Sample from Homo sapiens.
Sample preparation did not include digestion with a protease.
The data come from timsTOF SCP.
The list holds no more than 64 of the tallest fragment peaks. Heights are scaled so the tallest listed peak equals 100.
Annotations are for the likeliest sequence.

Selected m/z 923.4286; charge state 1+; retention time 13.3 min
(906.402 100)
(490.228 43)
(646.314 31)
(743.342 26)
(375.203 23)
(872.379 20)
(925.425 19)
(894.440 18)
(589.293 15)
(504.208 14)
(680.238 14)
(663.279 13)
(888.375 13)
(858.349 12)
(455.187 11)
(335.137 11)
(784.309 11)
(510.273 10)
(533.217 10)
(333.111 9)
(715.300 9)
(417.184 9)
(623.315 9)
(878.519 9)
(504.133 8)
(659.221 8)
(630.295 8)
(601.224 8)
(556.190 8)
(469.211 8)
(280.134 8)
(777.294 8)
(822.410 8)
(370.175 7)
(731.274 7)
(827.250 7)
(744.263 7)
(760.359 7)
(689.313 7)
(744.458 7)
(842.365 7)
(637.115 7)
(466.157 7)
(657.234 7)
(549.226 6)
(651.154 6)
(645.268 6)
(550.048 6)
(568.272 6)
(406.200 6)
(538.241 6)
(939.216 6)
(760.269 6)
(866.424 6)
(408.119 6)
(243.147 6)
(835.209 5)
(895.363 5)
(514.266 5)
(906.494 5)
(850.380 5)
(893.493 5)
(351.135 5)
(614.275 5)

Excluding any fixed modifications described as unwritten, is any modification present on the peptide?
Modifications to report: none.

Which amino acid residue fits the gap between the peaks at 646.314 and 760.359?
With a residue mass of 114.043, asparagine (N) matches the gap of 114.045.

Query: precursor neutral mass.
922.421 Da, i.e. (m/z − 1.00728) × 1.

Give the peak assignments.
375.203 y3; 490.228 y4; 589.293 y5; 646.314 y6; 760.359 y7; 335.137 b3; 549.226 b5; 663.279 b6; 777.294 b7; 243.147 y2-18; 743.342 y7-17; 417.184 b4-17; 645.268 b6-18; 760.269 b7-17; 906.402 parent-17

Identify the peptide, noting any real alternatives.
YNGVDNNK [firm]

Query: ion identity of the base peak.
Assignment for m/z 906.402: parent-17, i.e. the whole peptide after loss of ammonia.

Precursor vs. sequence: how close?
The error is +7.4 ppm, given a calculated m/z of 923.4217.

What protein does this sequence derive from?
Septin-7 (SEPTIN7, Q16181), residues 319 to 326.

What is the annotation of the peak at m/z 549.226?
It is b5 at m/z 549.226: the first 5 residues (YNGVD), charge 1+.